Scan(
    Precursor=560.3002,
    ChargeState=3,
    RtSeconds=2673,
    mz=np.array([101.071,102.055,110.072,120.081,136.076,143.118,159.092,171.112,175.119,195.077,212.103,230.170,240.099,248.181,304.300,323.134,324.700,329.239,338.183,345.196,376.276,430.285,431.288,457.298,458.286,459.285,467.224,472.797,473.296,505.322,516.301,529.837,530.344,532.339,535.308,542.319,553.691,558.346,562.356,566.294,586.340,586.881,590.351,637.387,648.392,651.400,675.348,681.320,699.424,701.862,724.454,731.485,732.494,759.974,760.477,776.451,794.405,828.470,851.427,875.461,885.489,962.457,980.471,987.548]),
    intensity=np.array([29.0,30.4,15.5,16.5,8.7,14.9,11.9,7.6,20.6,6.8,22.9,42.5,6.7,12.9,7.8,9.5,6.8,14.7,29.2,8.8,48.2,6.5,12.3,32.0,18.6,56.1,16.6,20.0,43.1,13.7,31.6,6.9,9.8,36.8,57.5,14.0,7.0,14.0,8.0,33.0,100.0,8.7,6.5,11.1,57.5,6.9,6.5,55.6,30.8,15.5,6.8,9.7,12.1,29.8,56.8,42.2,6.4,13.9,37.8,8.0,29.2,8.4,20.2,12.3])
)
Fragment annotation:
- 101.071: Imm-Q
- 102.055: Imm-E
- 136.076: Imm-Y
- 175.119: y1
- 230.170: whole tag
- 329.239: b1
- 338.183: y2
- 457.298: b2
- 467.224: y3
- 558.346: a3
- 566.294: y4
- 586.340: b3
- 681.320: y5
- 699.424: b4
- 794.405: y6
- 828.470: b5
- 851.427: y7
- 885.489: b6
- 962.457: y8-H2O
- 980.471: y8
Candidate: (tmt)-VQELEGLDVEYR, probability 99%
Theoretical neutral mass: 1677.8777 Da; Precursor error: +0.7 ppm; Matched intensity: 41%; Bond coverage: 11 of 11; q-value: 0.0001; Protein match: CAP-Gly domain-containing linker protein 2 (Clip2, O55156); Taxon: Rattus norvegicus

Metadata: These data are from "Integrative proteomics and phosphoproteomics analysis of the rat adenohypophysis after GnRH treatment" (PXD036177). Organism(s): Rattus norvegicus. Recorded for this sample: material: adenohypophysis; multiplexed conditions: negative control and GnRH (gonadorelin) treated. The protein sample was treated with trypsin for digestion. Data were collected with HCD fragmentation on Q Exactive HF.